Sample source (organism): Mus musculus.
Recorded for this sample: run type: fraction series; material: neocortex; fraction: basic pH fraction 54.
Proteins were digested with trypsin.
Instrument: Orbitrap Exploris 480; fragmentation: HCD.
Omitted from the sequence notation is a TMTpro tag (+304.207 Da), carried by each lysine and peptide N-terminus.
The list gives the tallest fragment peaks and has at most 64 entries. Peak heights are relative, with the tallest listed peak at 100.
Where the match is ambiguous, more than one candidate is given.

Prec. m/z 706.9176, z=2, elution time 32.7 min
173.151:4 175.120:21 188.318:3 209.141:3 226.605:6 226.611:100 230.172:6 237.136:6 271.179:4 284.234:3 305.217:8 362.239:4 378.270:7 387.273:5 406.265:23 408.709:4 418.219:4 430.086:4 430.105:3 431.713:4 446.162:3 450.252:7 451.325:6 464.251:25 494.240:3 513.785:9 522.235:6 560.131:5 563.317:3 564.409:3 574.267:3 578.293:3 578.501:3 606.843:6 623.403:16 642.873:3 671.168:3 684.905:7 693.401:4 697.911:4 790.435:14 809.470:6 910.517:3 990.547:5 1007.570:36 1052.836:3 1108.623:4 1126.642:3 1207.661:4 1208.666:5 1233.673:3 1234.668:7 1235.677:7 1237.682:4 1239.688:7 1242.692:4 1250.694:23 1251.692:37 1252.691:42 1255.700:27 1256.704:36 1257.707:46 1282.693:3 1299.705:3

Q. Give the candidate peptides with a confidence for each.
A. TPTGEHVVLR - confident, 99%

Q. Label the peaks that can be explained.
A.
m/z 1007.570: y9
m/z 464.251: b6(2+)
m/z 406.265: b1
m/z 175.120: y1
m/z 623.403: y5
m/z 790.435: b5
m/z 513.785: b7(2+)
m/z 305.217: cleaved tag
m/z 378.270: a1
m/z 809.470: y7
m/z 522.235: PTGEH internal
m/z 387.273: y3
m/z 990.547: y9-NH3
m/z 271.179: y2-NH3
m/z 697.911: p-H2O(2+)
m/z 910.517: y8
m/z 563.317: b8(2+)

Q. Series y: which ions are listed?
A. y1, y3, y5, y7, y8 and y9.

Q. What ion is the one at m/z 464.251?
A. That peak, m/z 464.251, is b6(2+): the first 6 residues (TPTGEH), charge 2+.

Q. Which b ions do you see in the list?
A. b1, b5, b6, b7 and b8.